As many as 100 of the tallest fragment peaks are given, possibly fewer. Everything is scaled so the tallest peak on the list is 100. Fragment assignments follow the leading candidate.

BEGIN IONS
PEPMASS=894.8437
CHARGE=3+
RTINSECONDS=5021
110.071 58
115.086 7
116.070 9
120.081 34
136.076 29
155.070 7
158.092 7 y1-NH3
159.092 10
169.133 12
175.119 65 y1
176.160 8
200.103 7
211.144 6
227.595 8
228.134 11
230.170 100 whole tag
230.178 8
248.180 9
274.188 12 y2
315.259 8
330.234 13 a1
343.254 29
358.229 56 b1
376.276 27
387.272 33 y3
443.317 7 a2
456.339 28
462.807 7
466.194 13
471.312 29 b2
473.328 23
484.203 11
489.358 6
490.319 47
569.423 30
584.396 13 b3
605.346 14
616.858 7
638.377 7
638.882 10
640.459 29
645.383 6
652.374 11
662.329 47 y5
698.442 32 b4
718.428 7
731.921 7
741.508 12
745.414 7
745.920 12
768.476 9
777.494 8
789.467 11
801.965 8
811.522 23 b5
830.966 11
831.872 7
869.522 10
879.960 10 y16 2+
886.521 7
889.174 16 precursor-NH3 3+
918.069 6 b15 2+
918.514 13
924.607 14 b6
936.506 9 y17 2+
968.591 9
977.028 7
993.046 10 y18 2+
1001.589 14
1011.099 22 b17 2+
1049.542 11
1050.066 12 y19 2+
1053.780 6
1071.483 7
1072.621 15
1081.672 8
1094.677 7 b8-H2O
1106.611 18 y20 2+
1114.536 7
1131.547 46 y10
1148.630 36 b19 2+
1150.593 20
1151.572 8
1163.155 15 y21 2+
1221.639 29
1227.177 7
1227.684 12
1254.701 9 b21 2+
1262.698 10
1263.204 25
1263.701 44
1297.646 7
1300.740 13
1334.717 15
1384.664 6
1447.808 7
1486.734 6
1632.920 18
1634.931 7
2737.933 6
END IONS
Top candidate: (+229.16)-QILNILSTLGLRPSVADC(+57.02)DIVR
Match probability: 99%
Modifications: a TMT 6/10/11-plex tag on the N-terminus and carbamidomethylation on C18 | Formula: C114[13C]4H205N32[15N]O35S | Calculated monoisotopic mass: 2681.5101 Da | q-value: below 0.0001 | Protein's organism: Mus musculus | Order not shown by the fragments: S7-R12, P13-V15, A16-D17, C18-D19

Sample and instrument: Species sampled: Mus musculus. Experimental condition: strain: C57BL/6N; sex: male and female mixed in TMT set. Digestion: trypsin. Acquired on Orbitrap Exploris 240 with HCD.